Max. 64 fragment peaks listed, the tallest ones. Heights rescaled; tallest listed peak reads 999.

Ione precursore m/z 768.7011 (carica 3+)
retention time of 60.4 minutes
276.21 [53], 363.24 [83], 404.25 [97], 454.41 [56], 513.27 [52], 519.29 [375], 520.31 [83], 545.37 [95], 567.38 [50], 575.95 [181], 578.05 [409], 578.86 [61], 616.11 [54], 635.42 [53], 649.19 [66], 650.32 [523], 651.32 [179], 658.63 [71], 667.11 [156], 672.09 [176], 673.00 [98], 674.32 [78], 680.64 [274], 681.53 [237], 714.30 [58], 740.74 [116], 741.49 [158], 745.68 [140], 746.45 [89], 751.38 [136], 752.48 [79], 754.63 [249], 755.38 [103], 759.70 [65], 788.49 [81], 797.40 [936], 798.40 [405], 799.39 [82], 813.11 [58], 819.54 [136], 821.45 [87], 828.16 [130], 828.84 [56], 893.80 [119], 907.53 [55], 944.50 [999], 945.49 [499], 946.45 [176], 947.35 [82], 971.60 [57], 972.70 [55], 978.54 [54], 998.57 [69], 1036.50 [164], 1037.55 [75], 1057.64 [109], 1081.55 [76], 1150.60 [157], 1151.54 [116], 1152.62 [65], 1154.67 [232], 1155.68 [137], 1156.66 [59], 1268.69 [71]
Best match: SM[Oxidation]KPGYAGVENPLFFMDQTR 99%
Mods: oxidation on M2
Monoisotopic mass: 2303.0715 Da
Precursor mass error: +4.3 ppm
Intensity explained: 69%
Bonds covered: 13 of 19
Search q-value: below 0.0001
Organism: Cutibacterium granulosum
Fragment ions: 276.21 [y2], 363.24 [b3], 404.25 [y3], 454.41 [b9^2+], 519.29 [y4], 520.31 [y4 13C], 575.95 [b11^2+], 578.05 [y9^2+], 650.32 [y5], 651.32 [y5 13C], 672.09 [b13-H2O^2+], 751.38 [b7], 752.48 [b7 13C], 754.63 [b14^2+], 797.40 [y6], 798.40 [y6 13C], 813.11 [y14^2+], 828.16 [b15^2+], 893.80 [b16^2+], 907.53 [b9], 944.50 [y7], 945.49 [y7 13C], 971.60 [y17^2+], 1036.50 [b10], 1037.55 [b10 13C], 1057.64 [y8], 1150.60 [b11], 1151.54 [b11 13C], 1154.67 [y9], 1155.68 [y9 13C], 1268.69 [y10]

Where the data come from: The biological material was derived from Cutibacterium granulosum DSM 20700. The proteins underwent trypsin digestion. The fragmentation method was CID, and the measurements were made on Orbitrap Fusion Lumos. Fragment tolerance: 0.5 m/z.